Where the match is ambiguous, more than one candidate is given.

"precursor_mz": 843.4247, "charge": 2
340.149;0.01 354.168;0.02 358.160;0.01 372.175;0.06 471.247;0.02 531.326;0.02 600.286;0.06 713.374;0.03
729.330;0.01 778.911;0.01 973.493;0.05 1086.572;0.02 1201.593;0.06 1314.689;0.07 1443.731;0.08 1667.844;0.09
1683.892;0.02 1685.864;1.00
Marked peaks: 1685.86 is p | 1443.73 is y(12) | 1314.69 is y(11) | 372.18 is b(3) | 600.29 is b(5) | 973.49 is y(8) | 713.37 is b(6) | 531.33 is y(4) | 1086.57 is y(9) | 471.25 is int(IEID) | 354.17 is b(3)-H2O | 358.16 is int(EID) | 778.91 is y(13)^2 | 340.15 is int(EID-H2O)
ID: EIEIDIEPTDKVER (0.99)
Chemical formula: C72H120N18O28
Precursor mass error: -10.1 ppm
Explained intensity: 89%
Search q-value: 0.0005
Protein's organism: Homo sapiens

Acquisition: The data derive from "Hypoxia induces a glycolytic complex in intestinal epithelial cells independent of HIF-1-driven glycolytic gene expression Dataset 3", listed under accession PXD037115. The origin of the sample is Homo sapiens. The sample: strain: Caco-2; material: cells. Digestion was done with trypsin. MS used: Q Exactive. Note that fragments of known charge are reported as if singly charged.